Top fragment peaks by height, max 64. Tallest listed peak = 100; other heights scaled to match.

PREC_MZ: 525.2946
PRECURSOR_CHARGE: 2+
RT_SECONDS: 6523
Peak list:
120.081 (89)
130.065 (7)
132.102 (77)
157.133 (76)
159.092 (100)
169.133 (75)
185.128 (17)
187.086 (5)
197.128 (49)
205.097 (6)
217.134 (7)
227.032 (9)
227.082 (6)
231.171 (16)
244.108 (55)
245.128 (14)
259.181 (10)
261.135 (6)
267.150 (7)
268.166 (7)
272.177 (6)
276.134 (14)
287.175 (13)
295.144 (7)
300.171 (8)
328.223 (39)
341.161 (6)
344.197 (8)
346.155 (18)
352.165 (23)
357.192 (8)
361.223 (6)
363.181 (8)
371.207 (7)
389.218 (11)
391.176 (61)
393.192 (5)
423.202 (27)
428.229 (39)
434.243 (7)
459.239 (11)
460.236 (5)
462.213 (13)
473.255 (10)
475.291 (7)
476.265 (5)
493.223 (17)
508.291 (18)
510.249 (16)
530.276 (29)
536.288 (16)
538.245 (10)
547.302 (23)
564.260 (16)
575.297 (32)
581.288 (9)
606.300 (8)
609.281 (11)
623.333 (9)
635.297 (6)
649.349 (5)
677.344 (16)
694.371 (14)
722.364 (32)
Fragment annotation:
120.08	immonium F
132.10	y1
157.13	a2
159.09	immonium W
169.13	PV-CO internal
185.13	b2
197.13	PV internal
205.10	GF internal
217.13	FP-CO internal
231.17	y2
244.11	WG internal
245.13	FP internal
267.15	FF-CO internal
272.18	LW-CO internal
295.14	FF internal
300.17	LW internal
328.22	y3
344.20	FPV internal
352.17	GFF internal
357.19	LWG internal
371.21	b3
391.18	WGF internal
428.23	b4
475.29	y4
538.25	WGFF internal
547.30	a5
575.30	b5
694.37	a6
722.36	b6
Proposed sequence: ALWGFFPVL (confidence 0.99)
Precursor mass error: +0.1 ppm
Intensity explained: 70%
Bonds covered: 7 of 8
From protein: Endoplasmic reticulum membrane protein complex subunit 7 (EMC7, Q9NPA0)
Location: 4-12

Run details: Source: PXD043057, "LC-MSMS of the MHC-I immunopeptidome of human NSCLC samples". Derived from Homo sapiens. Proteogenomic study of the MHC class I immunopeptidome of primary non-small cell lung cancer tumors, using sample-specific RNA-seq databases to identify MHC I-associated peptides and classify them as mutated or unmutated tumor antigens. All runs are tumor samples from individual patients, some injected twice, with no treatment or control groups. Experimental condition: material: lung tumor tissue; clinical group: non-small cell lung carcinoma; extract: MHC class I immunoprecipitation (W6/32), eluted peptides. Proteolytic digestion was not part of the sample preparation. Mass spectrometer used: orbitrap.